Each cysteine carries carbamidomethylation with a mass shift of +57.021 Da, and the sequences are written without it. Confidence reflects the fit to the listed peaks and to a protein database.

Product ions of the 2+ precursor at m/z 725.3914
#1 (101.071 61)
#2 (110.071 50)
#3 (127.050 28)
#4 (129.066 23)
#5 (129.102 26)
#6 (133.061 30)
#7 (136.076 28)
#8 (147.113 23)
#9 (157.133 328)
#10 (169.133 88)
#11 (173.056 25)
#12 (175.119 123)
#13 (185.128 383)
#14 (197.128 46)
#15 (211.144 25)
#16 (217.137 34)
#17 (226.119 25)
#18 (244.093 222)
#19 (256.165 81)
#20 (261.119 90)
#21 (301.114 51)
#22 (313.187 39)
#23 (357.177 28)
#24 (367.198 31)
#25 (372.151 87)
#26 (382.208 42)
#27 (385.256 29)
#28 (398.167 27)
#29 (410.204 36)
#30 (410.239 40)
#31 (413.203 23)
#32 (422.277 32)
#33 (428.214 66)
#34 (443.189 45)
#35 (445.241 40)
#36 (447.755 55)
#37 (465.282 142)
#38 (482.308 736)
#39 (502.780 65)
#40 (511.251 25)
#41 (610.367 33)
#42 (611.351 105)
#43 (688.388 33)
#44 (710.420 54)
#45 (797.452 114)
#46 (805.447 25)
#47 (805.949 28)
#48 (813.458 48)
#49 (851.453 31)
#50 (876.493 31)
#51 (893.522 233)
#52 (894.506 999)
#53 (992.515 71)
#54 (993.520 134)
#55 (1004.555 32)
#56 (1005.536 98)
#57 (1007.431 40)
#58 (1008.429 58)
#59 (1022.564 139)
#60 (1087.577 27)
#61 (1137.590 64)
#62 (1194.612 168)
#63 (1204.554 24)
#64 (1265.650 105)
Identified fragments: 894.506 (y8), 482.308 (y4), 185.128 (b2), 157.133 (a2), 244.093 (internal DQ), 1194.612 (y11), 465.282 (y4-NH3), 1022.564 (y9), 175.119 (y1), 797.452 (y7), 611.351 (y5), 1265.650 (y12), 1005.536 (y9-NH3), 372.151 (internal AGDQ), 256.165 (b3), 428.214 (b5), 502.780 (y9-H2O++), 1137.590 (y10), 101.071 (Imm-Q), 447.755 (y8++), 710.420 (y6), 301.114 (internal GDQ), 313.187 (b4), 410.204 (b5-H2O), 1004.555 (y9-H2O), 876.493 (y8-H2O), 385.256 (y3), 357.177 (internal LAGD), 398.167 (internal GDQP), 173.056 (internal GD), 226.119 (internal QP), 211.144 (internal PL), 129.066 (internal AG), 413.203 (internal PSVQ(+0.98))
ID: ALAGDQPSVQ(+0.98)PPLR (confident)
Mods: deamidation on Q10 | Elemental formula: C63H104N18O21 | Theoretical neutral mass: 1448.7623 Da | Precursor mass error: +4.1 ppm | Precursor neutral mass: 1448.768 Da | Order not fixed by the main ion series: A1-L2, P12-L13

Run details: The sample was sourced from Homo sapiens. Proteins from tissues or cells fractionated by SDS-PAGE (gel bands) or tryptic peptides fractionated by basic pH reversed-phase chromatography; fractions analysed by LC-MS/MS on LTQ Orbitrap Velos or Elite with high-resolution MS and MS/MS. The sample: clinical group: histologically normal; time: adult; material: lung; extract: basic reversed-phase peptide fractionation; method: basic reversed-phase fractionation, LTQ Orbitrap Velos; fraction: 07. The technique used to fragment the peptides was HCD.